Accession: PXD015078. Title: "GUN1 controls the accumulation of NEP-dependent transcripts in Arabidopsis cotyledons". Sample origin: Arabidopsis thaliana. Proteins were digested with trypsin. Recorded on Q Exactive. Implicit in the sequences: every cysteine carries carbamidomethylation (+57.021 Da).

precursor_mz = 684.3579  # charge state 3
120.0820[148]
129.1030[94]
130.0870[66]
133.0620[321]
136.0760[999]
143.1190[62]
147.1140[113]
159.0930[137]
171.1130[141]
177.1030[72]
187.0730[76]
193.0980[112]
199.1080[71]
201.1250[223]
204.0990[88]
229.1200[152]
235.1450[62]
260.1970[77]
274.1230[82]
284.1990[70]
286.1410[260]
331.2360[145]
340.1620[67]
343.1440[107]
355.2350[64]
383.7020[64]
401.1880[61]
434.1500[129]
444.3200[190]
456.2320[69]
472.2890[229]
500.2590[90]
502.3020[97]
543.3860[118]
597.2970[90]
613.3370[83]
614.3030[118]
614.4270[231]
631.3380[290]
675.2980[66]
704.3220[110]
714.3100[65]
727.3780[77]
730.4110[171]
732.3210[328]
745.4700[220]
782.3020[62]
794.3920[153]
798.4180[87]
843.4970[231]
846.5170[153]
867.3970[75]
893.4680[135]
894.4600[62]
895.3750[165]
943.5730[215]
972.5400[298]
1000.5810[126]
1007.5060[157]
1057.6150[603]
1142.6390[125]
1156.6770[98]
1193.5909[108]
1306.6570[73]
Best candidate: ICCIGAGYVGGPTMAVIALK 0.99
Mods: only the fixed ones
Elemental formula: C90H151N23O25S3
Intensity explained: 55%
Bonds covered: 16 of 19
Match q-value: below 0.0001
Residues the ladder does not order: I1-C2, I4-A6
Fragment matches: 129.1030 -> y1-H2O, 130.0870 -> y1-NH3, 136.0760 -> immonium Y, 143.1190 -> int(IG-CO), 147.1140 -> y1, 171.1130 -> int(IG), 199.1080 -> int(PT), 260.1970 -> y2, 274.1230 -> b2, 284.1990 -> int(AVI), 331.2360 -> y3, 355.2350 -> int(AVIA), 401.1880 -> int(PTMA), 434.1500 -> b3, 444.3200 -> y4, 472.2890 -> y9++, 500.2590 -> int(PTMAV), 543.3860 -> y5, 613.3370 -> int(PTMAVI), 614.4270 -> y6, 675.2980 -> b6, 704.3220 -> a7, 714.3100 -> b7-H2O, 732.3210 -> b7, 745.4700 -> y7, 846.5170 -> y8, 895.3750 -> b8, 943.5730 -> y9, 1000.5810 -> y10, 1057.6150 -> y11, 1156.6770 -> y12